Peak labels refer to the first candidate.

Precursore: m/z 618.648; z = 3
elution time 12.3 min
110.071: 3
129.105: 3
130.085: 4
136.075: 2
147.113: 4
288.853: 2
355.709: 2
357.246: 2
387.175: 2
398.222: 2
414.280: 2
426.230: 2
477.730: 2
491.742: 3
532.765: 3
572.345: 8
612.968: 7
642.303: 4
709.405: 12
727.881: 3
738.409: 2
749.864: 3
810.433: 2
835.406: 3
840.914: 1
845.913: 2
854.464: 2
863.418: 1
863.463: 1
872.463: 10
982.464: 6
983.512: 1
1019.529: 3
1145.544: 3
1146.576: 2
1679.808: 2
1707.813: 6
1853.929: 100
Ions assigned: 147.113: y1 | 357.246: y3 | 572.345: y6 | 709.405: y7 | 872.463: y8 | 1019.529: y9 | 835.406: b7 | 982.464: b8 | 491.742: b8²⁺ | 1145.544: b9 | 1707.813: b15 | 130.085: y1-NH3 | 854.464: y8-H2O | 1679.808: y15-H2O | 840.914: y15-NH3²⁺ | 845.913: b15-NH3²⁺ | 612.968: p-NH3³⁺ | 1853.929: p | 110.071: imm H | 136.075: imm Y
Matches:
1. RKDYSANFYHSAGPLK, 90%
Modified residues: none
Molecular formula: C84H124N24O24
Matched intensity: 81%
Measured neutral mass: 1852.922 Da

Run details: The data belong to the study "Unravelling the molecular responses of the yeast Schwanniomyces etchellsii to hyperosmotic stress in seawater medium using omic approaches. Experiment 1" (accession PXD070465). Proteolytic enzyme: trypsin. The data come from TripleTOF 6600+.